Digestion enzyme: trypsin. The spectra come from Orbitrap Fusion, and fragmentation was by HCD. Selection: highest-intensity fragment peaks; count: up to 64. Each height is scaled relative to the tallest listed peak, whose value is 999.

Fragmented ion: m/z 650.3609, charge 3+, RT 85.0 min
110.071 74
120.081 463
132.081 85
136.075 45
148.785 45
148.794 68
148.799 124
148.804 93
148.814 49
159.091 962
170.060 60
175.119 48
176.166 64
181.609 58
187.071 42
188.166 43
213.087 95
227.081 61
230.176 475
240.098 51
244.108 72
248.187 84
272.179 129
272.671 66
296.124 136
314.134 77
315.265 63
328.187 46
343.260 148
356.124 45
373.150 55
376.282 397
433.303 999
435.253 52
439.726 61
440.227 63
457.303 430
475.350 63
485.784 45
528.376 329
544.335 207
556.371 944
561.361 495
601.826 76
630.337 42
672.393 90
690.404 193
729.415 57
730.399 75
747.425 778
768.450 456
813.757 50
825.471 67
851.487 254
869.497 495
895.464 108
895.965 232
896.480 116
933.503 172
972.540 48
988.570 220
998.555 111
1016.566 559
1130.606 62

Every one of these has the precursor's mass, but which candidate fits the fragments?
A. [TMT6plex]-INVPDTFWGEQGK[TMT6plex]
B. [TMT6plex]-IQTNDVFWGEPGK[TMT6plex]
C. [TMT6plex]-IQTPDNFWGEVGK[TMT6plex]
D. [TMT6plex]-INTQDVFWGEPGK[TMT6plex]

A, sequence [TMT6plex]-INVPDTFWGEQGK[TMT6plex]. Looking at matched b and y ions, we get 12 for A, 3 for B, 3 for C and 4 for D.

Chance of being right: 99%
Peaks accounted for: 433.303 (y2) | 159.091 (immonium W) | 556.371 (b3) | 747.425 (y5) | 1016.566 (b7) | 869.497 (b6) | 561.361 (y3) | 120.081 (immonium F) | 768.450 (b5) | 457.303 (b2) | 376.282 (y1) | 528.376 (a3) | 851.487 (b6-H2O) | 988.570 (a7) | 544.335 (y3-NH3) | 690.404 (y4) | 933.503 (y6) | 343.260 (b1) | 998.555 (b7-H2O) | 213.087 (int(PD)) | 672.393 (y4-H2O) | 730.399 (y5-NH3) | 244.108 (int(WG)) | 272.671 (y3-NH3++) | 315.265 (a1) | 729.415 (y5-H2O) | 187.071 (int(GE))